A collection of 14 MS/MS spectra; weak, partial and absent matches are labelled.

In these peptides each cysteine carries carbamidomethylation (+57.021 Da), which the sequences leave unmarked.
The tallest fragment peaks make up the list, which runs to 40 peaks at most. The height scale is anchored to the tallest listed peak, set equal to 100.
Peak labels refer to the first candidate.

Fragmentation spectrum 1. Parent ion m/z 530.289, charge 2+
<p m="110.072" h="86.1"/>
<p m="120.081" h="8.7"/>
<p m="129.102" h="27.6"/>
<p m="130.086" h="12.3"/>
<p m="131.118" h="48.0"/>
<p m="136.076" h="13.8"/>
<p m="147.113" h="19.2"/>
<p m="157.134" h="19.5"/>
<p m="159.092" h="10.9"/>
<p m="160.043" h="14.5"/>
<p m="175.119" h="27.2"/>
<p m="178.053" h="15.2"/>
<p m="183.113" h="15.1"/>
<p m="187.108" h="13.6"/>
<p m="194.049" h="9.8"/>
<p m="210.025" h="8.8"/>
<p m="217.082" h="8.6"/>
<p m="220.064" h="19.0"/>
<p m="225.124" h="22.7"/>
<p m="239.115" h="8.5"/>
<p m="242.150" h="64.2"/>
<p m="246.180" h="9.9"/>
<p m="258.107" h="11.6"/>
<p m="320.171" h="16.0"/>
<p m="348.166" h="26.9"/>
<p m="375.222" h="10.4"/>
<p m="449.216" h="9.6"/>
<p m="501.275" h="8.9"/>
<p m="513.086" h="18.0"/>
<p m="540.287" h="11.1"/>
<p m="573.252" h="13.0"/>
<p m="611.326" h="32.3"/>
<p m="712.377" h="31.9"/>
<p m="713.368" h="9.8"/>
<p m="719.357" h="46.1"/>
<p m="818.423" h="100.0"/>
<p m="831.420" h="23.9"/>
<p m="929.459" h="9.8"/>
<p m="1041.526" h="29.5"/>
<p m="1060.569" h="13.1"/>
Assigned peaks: 129.102 = y1-H2O | 130.086 = y1-NH3 | 147.113 = y1 | 225.124 = b2-NH3 | 242.150 = b2 | 246.180 = y2 | 375.222 = y3 | 719.357 = y6 | 818.423 = y7 | 929.459 = y8-NH3
Leading candidate: IQVSEQEVK
Assignment confidence: 0.99
Formula: C45H78N12O17
Cleavages seen: 5 of 8
Observed mass: 1058.563 Da
Order not fixed by the main ion series: I1-Q2, S4-Q6

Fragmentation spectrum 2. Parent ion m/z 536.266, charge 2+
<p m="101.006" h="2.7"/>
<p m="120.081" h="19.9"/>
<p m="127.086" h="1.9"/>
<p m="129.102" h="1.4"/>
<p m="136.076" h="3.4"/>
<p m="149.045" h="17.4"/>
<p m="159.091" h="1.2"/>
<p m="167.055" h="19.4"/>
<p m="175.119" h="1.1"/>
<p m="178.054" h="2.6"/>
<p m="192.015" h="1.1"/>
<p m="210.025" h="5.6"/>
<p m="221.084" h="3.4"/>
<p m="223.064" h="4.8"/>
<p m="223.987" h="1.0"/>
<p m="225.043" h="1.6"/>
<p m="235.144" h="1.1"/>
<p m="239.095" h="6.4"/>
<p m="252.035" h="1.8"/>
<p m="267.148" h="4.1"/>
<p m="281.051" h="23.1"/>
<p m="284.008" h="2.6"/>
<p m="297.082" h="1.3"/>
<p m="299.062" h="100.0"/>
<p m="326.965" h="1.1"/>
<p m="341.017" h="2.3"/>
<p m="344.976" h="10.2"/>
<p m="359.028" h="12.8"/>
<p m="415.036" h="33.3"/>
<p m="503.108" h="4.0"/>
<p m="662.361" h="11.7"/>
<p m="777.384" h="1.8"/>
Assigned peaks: 120.081 = Imm-F | 136.076 = Imm-Y | 175.119 = y1 | 267.148 = a2 | 662.361 = y5 | 777.384 = y6
Leading candidate: FFDPNLYR
Assignment confidence: 0.90
Formula: C52H70N12O13
Cleavages seen: 3 of 7
Observed mass: 1070.517 Da
Order not fixed by the main ion series: P4-Y7

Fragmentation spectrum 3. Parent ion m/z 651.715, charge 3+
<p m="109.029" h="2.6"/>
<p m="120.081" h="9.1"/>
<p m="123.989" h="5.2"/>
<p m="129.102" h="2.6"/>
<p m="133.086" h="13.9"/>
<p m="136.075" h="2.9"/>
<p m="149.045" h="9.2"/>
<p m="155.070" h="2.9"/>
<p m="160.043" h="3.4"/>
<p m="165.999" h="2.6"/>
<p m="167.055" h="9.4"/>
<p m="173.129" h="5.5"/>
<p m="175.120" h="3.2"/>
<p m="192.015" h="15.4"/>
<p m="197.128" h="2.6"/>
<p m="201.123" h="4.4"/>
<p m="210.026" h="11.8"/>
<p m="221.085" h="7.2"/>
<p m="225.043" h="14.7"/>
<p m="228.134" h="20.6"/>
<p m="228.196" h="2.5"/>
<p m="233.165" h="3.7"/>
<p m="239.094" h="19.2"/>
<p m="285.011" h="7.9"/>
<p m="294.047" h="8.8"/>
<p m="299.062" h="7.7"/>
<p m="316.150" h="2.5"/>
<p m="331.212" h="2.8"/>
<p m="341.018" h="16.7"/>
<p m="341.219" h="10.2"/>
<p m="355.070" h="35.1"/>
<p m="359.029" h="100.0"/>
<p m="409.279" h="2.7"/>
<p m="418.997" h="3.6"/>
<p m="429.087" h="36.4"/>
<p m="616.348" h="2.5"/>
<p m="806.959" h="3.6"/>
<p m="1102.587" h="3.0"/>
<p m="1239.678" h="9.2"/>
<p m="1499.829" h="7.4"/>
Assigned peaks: 120.081 = Imm-F | 175.120 = y1 | 228.134 = b2 | 341.219 = b3 | 616.348 = y5 | 806.959 = y14++ | 1239.678 = y11 | 1499.829 = y13
Leading candidate: INLLFIPVVNVDGDLRR
Assignment confidence: 0.90
Formula: C89H149N25O24
Cleavages seen: 6 of 16
Observed mass: 1952.123 Da
Order not fixed by the main ion series: I1-N2, F5-I6, P7-D12, G13-R16

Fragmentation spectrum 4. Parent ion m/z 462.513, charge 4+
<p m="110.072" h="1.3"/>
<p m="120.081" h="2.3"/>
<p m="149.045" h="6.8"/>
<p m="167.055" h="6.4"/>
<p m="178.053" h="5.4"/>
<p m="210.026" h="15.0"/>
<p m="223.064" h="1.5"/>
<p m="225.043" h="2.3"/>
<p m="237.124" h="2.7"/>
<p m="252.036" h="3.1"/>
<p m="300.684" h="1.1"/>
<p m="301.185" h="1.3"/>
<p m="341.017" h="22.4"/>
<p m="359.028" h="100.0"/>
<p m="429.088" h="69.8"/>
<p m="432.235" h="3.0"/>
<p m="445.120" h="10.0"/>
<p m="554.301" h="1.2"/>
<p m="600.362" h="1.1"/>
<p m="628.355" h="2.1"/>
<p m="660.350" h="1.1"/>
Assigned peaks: 110.072 = Imm-H | 120.081 = Imm-F | 432.235 = b3 | 600.362 = a5 | 628.355 = b5
Leading candidate: FRQPVLPGDQLQLHAK
Assignment confidence: 0.60
Observed mass: 1846.023 Da

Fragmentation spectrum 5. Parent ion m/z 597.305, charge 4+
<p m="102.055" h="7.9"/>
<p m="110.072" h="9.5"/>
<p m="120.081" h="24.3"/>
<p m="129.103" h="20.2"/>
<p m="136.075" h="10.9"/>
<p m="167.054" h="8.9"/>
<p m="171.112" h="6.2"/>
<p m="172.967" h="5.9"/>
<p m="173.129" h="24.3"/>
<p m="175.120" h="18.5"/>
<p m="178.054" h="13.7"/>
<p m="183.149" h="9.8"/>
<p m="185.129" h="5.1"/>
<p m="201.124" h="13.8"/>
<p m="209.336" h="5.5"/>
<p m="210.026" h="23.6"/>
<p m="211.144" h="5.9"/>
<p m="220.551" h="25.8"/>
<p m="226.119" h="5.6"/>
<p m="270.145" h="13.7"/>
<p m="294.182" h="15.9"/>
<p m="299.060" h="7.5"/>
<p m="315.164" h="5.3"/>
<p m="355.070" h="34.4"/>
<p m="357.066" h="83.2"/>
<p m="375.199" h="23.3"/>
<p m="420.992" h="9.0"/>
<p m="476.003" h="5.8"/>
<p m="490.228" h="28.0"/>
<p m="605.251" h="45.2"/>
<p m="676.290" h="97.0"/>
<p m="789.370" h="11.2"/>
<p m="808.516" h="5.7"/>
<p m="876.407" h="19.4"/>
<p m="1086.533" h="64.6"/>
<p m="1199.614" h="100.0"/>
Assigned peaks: 102.055 = Imm-E | 110.072 = Imm-H | 171.112 = b2 | 173.129 = int SL-CO | 175.120 = y1 | 183.149 = int LP-CO | 185.129 = int LA | 201.124 = int SL | 211.144 = int LP | 375.199 = y3 | 490.228 = y4 | 605.251 = y5 | 676.290 = y6 | 789.370 = y7 | 876.407 = y8 | 1086.533 = b10 | 1199.614 = b11
Leading candidate: LGHDNLHAVELPLTSLADDAER
Assignment confidence: 0.90
Formula: C102H164N30O36
Cleavages seen: 10 of 21
Observed mass: 2385.191 Da
Order not fixed by the main ion series: L1-G2, H3-E10, P12-T14, A20-E21

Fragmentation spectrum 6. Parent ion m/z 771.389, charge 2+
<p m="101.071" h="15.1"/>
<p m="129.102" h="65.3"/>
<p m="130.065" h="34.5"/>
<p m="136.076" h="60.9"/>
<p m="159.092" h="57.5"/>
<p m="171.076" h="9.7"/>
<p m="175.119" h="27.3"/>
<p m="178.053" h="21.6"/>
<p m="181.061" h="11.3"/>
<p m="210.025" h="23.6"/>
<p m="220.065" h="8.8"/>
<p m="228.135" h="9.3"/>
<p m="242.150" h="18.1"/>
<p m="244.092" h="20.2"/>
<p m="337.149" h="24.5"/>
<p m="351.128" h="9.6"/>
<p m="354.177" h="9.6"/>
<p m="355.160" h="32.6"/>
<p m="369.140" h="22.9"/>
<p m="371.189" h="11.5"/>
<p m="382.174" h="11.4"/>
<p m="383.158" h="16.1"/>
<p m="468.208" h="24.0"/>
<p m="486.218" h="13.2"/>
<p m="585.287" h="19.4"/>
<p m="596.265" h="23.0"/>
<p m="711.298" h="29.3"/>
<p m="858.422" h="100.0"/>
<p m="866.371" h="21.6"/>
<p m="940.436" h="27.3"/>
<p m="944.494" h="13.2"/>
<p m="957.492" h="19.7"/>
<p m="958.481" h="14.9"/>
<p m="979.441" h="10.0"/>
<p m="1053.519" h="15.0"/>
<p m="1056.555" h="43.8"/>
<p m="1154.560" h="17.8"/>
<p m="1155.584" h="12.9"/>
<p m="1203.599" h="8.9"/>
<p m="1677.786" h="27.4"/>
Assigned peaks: 101.071 = Imm-Q | 159.092 = Imm-W | 175.119 = y1 | 369.140 = b4-H2O | 468.208 = b5-H2O | 486.218 = b5 | 585.287 = b6 | 858.422 = y8 | 957.492 = y9 | 1056.555 = y10
Leading candidate: DPSSVVVPASWGQGR
Assignment confidence: 0.90
Formula: C67H104N20O22
Cleavages seen: 4 of 14
Observed mass: 1540.763 Da
Order not fixed by the main ion series: D1-V5, P8-G14

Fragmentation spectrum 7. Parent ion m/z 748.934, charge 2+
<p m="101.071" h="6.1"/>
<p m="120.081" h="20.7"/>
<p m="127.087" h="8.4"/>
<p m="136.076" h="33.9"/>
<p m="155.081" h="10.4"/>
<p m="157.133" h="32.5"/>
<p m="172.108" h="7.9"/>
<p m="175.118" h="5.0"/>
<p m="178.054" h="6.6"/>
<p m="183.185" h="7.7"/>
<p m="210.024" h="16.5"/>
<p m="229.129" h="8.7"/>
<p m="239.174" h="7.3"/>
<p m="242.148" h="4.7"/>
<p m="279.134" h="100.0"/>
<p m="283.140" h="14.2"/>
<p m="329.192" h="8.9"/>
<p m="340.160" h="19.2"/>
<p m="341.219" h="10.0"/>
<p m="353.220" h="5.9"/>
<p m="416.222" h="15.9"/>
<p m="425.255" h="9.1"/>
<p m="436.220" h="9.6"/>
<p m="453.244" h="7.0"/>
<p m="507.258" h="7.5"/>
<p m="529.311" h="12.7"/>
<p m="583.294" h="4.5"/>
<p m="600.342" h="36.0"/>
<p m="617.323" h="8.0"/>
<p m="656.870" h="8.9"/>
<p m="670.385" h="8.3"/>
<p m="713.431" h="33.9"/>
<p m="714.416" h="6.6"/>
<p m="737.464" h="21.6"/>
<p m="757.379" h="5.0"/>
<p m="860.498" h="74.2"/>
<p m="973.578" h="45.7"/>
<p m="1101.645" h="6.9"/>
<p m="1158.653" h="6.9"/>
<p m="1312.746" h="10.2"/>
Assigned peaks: 101.071 = Imm-Q | 120.081 = Imm-F | 127.087 = int GP-CO | 155.081 = int GP | 157.133 = a2 | 175.118 = y1 | 242.148 = b3 | 283.140 = int PGQ | 329.192 = y3 | 340.160 = int GPGQ | 416.222 = y4 | 507.258 = b6-NH3 | 529.311 = y5 | 600.342 = y6 | 656.870 = y13++ | 713.431 = y7 | 860.498 = y8 | 973.578 = y9 | 1101.645 = y10 | 1158.653 = y11 | 1312.746 = y13
Leading candidate: AIGPGQLFIALSGPR
Assignment confidence: 0.99
Formula: C69H113N19O18
Cleavages seen: 12 of 14
Observed mass: 1495.853 Da
Order not fixed by the main ion series: A1-I2, G13-P14

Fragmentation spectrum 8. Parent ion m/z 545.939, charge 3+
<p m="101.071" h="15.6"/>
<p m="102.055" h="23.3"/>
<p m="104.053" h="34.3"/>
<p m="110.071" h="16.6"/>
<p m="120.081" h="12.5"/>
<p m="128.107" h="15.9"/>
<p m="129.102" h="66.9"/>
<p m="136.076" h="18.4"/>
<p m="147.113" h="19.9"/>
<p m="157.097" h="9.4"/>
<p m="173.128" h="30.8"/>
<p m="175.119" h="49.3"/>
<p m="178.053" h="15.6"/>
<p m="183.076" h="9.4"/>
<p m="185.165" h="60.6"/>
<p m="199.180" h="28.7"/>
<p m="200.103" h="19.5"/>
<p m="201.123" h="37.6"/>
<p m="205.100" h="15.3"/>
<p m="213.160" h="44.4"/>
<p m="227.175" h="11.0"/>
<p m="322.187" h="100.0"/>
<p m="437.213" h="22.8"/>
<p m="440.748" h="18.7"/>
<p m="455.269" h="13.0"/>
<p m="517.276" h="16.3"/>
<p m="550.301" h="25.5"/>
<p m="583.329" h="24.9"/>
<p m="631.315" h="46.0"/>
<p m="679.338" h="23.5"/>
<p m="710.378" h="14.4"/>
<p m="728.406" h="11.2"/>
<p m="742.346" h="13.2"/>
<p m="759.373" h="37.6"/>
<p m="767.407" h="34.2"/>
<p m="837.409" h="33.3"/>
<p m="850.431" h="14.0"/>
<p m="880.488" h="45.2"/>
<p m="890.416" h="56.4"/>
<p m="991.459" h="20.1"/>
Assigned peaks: 101.071 = Imm-Q | 102.055 = Imm-E | 120.081 = Imm-F | 175.119 = y1 | 322.187 = y2 | 437.213 = y3 | 455.269 = b4 | 550.301 = y4 | 583.329 = b5 | 679.338 = y5 | 837.409 = y7
Leading candidate: LRGQQSEGTEIDFR
Assignment confidence: 0.99
Formula: C68H110N22O25
Cleavages seen: 8 of 13
Observed mass: 1634.795 Da
Order not fixed by the main ion series: L1-Q4, S6-E7, G8-T9

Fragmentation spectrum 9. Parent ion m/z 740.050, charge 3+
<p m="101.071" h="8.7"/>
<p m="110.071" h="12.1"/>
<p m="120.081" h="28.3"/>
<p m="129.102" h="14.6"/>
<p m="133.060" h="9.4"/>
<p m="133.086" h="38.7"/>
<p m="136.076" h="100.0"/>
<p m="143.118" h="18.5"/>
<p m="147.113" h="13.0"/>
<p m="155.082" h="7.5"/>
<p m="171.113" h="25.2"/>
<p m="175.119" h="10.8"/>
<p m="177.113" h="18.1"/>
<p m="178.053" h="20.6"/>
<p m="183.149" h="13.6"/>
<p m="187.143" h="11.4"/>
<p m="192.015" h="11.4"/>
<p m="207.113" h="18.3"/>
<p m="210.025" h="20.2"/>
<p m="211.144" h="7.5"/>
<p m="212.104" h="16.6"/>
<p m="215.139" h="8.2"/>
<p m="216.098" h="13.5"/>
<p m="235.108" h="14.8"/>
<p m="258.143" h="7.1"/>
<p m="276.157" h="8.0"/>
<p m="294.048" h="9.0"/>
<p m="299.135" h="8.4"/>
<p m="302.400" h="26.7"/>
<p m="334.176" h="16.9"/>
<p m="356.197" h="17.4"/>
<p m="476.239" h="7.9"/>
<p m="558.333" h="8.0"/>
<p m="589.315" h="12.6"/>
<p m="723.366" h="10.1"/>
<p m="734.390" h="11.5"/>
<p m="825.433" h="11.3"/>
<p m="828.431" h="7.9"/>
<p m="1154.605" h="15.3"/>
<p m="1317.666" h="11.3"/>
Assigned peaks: 110.071 = Imm-H | 129.102 = y1-H2O | 136.076 = Imm-Y | 143.118 = a2 | 147.113 = y1 | 155.082 = int GP | 171.113 = b2 | 183.149 = int PL-CO | 207.113 = int AY-CO | 211.144 = int PL | 235.108 = int AY | 258.143 = y2-H2O | 276.157 = y2 | 334.176 = b3 | 476.239 = y4 | 589.315 = y5 | 723.366 = y13++ | 828.431 = y15++ | 1154.605 = y10 | 1317.666 = y11
Leading candidate: VAYATGPLGAYSELHVLAEEK
Assignment confidence: 0.99
Formula: C101H156N24O32
Cleavages seen: 10 of 20
Observed mass: 2217.128 Da
Order not fixed by the main ion series: V1-A2, A4-G6, P7-L8, G9-A10, S12-V16, A18-E19

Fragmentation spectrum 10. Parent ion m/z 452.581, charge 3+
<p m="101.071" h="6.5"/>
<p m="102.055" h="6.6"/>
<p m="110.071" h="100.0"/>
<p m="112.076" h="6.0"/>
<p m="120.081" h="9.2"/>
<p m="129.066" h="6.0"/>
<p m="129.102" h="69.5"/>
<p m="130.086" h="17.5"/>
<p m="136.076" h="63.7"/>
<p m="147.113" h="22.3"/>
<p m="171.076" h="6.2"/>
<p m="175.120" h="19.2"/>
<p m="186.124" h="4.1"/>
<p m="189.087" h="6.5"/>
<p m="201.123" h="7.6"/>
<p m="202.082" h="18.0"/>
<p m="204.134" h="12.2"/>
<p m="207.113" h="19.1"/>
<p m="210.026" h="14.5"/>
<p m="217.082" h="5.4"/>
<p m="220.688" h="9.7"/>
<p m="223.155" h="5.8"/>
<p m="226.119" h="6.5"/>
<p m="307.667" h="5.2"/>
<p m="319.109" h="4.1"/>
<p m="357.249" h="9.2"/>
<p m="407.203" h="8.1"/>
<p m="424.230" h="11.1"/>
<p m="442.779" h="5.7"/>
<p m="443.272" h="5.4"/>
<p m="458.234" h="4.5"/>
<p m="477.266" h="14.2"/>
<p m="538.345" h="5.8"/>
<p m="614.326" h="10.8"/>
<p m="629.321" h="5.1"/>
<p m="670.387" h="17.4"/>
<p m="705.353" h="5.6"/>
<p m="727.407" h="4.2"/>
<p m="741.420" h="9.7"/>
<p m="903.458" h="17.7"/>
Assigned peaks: 110.071 = Imm-H | 129.102 = y1-H2O | 130.086 = y1-NH3 | 147.113 = y1 | 186.124 = y2-H2O | 189.087 = a2 | 204.134 = y2 | 217.082 = b2 | 307.667 = y6++ | 477.266 = y5 | 614.326 = y6 | 629.321 = b6 | 727.407 = y7
Leading candidate: TDKNGIIHSSVGK
Assignment confidence: 0.99
Formula: C57H98N18O20
Cleavages seen: 6 of 12
Observed mass: 1354.721 Da
Order not fixed by the main ion series: T1-D2, K3-I6, S9-V11

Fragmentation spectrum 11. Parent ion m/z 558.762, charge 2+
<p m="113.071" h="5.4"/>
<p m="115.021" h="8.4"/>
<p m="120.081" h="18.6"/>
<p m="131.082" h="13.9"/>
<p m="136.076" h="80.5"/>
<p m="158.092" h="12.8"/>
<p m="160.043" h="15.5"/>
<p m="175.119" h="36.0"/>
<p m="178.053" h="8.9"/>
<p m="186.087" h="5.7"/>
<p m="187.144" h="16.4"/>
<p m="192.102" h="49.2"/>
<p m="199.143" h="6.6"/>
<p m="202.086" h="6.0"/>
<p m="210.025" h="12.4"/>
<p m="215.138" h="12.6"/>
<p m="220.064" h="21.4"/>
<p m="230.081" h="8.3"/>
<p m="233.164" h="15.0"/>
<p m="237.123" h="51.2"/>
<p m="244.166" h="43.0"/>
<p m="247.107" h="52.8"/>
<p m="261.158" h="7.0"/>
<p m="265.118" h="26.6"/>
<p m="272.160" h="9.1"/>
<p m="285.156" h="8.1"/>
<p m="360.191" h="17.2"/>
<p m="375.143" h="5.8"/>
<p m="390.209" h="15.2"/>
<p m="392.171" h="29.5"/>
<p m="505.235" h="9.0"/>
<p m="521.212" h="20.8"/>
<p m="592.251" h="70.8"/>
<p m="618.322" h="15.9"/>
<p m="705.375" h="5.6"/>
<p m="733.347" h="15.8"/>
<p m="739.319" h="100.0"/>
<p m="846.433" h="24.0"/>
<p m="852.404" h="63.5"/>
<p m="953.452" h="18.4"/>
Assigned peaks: 120.081 = Imm-F | 136.076 = Imm-Y | 158.092 = y1-NH3 | 175.119 = y1 | 187.144 = int TL-CO | 215.138 = int TL | 233.164 = int LF-CO | 237.123 = a2 | 247.107 = b2-H2O | 261.158 = int LF | 265.118 = b2 | 360.191 = b3-H2O | 375.143 = y3-NH3 | 392.171 = y3 | 521.212 = y4 | 592.251 = y5 | 739.319 = y6 | 852.404 = y7 | 953.452 = y8
Leading candidate: YTLFAEGCR
Assignment confidence: 0.99
Formula: C49H73N13O15S
Cleavages seen: 7 of 8
Observed mass: 1115.509 Da
Order not fixed by the main ion series: G7-C8

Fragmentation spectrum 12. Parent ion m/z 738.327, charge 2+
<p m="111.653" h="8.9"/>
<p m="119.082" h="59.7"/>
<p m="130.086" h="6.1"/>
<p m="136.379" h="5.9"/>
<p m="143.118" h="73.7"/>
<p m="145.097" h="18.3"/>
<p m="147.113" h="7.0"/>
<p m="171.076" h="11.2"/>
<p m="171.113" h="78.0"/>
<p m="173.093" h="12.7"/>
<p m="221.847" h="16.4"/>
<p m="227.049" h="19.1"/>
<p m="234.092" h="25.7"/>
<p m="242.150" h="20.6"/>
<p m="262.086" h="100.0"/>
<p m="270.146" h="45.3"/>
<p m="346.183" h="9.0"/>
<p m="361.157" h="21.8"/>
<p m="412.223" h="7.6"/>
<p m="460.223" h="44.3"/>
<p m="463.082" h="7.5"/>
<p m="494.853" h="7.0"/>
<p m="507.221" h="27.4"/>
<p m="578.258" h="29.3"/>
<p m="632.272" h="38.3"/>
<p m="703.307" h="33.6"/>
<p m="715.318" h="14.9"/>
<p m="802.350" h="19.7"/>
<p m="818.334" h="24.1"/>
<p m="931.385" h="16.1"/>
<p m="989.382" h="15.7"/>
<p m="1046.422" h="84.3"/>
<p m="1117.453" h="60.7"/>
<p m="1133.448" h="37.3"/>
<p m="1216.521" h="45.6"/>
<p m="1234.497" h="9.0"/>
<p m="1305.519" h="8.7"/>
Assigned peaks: 143.118 = a2 | 145.097 = int AT-CO | 171.113 = b2 | 173.093 = int AT | 242.150 = b3 | 346.183 = y3 | 412.223 = b5-H2O | 460.223 = y4 | 632.272 = y6 | 703.307 = y7 | 818.334 = y8 | 989.382 = y10 | 1046.422 = y11 | 1133.448 = y12 | 1234.497 = y13 | 1305.519 = y14
Leading candidate: GIATSGGNDAGDNGNR
Assignment confidence: 0.99
Formula: C55H90N22O26
Cleavages seen: 10 of 15
Observed mass: 1474.639 Da
Order not fixed by the main ion series: G1-I2, G7-N8, G11-D12, G14-R16

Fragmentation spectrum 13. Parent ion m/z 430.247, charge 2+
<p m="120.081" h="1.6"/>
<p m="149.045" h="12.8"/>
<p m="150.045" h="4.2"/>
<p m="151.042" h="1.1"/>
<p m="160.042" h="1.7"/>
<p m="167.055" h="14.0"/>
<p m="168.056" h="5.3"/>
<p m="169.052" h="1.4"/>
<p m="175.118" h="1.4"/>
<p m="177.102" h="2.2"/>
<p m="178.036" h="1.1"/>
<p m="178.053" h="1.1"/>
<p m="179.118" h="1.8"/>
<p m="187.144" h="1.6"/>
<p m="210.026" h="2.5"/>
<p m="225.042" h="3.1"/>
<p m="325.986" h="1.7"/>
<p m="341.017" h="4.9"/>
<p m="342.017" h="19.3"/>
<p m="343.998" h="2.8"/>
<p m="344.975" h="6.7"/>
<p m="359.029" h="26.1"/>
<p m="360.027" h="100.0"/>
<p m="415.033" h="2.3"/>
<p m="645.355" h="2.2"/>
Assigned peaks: 175.118 = y1 | 187.144 = a2 | 645.355 = y5
Leading candidate: LTLDELR
Assignment confidence: 0.90
Formula: C37H66N10O13
Cleavages seen: 2 of 6
Observed mass: 858.479 Da
Order not fixed by the main ion series: L1-T2, L3-L6

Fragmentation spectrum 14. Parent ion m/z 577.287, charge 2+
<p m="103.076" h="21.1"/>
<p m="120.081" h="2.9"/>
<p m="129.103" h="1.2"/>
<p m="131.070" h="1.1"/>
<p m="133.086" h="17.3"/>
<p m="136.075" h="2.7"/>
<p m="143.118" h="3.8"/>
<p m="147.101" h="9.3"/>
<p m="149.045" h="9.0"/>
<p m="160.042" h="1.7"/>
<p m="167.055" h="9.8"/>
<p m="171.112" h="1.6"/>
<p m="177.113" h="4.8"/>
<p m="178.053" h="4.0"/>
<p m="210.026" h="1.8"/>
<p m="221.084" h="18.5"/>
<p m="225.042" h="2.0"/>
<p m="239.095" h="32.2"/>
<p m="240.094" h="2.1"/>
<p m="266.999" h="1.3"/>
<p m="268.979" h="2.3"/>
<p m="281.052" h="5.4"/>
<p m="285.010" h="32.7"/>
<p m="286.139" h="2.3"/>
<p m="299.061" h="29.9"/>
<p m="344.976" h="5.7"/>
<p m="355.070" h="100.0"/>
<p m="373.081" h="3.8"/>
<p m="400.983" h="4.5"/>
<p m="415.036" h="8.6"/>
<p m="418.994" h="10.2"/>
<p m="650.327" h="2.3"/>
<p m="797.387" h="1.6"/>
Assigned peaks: 120.081 = Imm-F | 143.118 = a2 | 171.112 = b2 | 286.139 = b3 | 650.327 = y6 | 797.387 = y7
Leading candidate: GLDAFFAAGER
Assignment confidence: 0.90
Formula: C52H76N14O16
Cleavages seen: 4 of 10
Observed mass: 1152.559 Da
Order not fixed by the main ion series: G1-L2, F6-R11

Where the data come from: The proteins had been digested by trypsin. Acquisition was done on Orbitrap Fusion. Fragments with a clear isotope pattern were recalculated as singly charged ions.